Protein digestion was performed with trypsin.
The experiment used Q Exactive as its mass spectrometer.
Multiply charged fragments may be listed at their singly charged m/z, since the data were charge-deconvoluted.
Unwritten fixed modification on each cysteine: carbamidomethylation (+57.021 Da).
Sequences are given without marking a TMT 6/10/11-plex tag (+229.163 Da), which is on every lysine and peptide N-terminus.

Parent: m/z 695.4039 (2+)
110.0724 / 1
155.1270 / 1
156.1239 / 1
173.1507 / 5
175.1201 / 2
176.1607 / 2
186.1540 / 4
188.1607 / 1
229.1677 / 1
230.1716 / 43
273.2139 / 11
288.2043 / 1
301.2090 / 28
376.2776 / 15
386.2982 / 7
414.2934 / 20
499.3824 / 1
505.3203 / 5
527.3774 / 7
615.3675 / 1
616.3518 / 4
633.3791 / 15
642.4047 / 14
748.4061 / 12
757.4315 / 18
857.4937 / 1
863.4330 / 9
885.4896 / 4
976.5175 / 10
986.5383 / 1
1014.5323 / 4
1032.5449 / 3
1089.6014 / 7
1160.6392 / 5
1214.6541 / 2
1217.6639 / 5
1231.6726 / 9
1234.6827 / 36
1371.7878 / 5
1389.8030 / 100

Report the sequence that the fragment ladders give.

Neutral mass 1388.793 Da (precursor m/z 695.4039, 2+).

We read the y series from the C-terminus, starting from water plus a proton (19.018):
y1 376.2776: +357.2598 = K(+229.16)
y2 505.3203: +129.0427 = E
y3 633.3791: +128.0588 = Q
y4 748.4061: +115.0270 = D
y5 863.4330: +115.0269 = D
y6 976.5175: +113.0845 = L/I
y7 1089.6014: +113.0839 = L/I
Gap between the last y ion and the whole peptide (MH+): 300.20 = A with the terminal +229.16

With a proton (1.007) as the starting point, the b ladder from the N-terminus reads:
b1 301.2090: +300.2017 = A with the terminal +229.16
b2 414.2934: +113.0844 = L/I
b3 527.3774: +113.0840 = L/I
b4 642.4047: +115.0273 = D
b5 757.4315: +115.0268 = D
b6 885.4896: +128.0581 = Q
b7 1014.5323: +129.0427 = E
Final b -> MH+ less water: 357.26 = K(+229.16)

The match is AIIDDQEK (calculated mass 1388.792 Da). The masses do not tell L from I, so that choice is not read from the ladders.

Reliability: confident, 99%
Fragment assignments: {"intact tag": 230.1716, "a1": 273.2139, "b1": 301.2090, "y1": 376.2776, "a2": 386.2982, "b2": 414.2934, "a3": 499.3824, "y2": 505.3203, "b3": 527.3774, "y3-H2O": 615.3675, "y3-NH3": 616.3518, "y3": 633.3791, "b4": 642.4047, "y4": 748.4061, "b5": 757.4315, "a6": 857.4937, "y5": 863.4330, "b6": 885.4896, "y6": 976.5175, "a7": 986.5383, "b7": 1014.5323, "y7": 1089.6014, "p": 1389.8030}